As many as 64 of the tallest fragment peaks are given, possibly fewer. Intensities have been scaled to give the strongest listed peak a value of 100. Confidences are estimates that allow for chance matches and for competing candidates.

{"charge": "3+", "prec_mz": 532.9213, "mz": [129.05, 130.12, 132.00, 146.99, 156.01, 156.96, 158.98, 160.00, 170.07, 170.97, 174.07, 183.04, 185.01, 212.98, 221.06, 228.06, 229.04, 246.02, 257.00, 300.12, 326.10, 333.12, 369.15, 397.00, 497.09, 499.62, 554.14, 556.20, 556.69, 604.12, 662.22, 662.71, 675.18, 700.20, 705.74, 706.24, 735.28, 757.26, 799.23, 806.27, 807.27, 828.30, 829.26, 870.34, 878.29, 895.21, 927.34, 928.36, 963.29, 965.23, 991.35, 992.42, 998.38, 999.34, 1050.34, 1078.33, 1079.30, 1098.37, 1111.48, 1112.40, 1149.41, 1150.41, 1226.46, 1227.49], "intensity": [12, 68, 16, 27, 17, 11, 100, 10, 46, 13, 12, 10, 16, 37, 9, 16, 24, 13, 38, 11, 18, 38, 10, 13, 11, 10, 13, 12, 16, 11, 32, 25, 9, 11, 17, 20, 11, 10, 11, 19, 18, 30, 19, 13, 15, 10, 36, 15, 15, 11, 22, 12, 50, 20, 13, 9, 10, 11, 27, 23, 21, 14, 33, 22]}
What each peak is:
  129.05 y1-H2O
  146.99 y1
  158.98 imm. W
  246.02 a2
  333.12 y2
  499.62 y8++
  556.69 y9++
  662.22 y11++
  706.24 y12++
  757.26 y5
  828.30 y6
  829.26 y6 13C
  927.34 y7
  928.36 y7 13C
  998.38 y8
  999.34 y8 13C
  1111.48 y9
  1112.40 y9 13C
  1226.46 y10
  1227.49 y10 13C
Putative IDs: {"WSPDLAVAC[Carbamidomethyl]ELWK plus a sodium ion in place of a proton (+21.982 Da), site not determined": "highly likely, 90%"}
Taxon: Trichodesmium erythraeum | Precursor neutral mass: 1595.742 Da

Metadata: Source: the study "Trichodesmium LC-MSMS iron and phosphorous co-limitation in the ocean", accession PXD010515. Origin (species): Trichodesmium erythraeum IMS101. Trichodesmium erythraeum IMS101 was grown under replete, iron-limited, phosphorus-limited and Fe/P co-limited conditions. Cell lines had been selected under 380 or 750 ppm CO2 for about 7 years. The study compares label-free proteomes across nutrient and CO2 treatments with three biological replicates each. Digestion: trypsin. Spectra from Orbitrap Fusion. Fragments were measured at unit resolution, so match them within 0.5 m/z.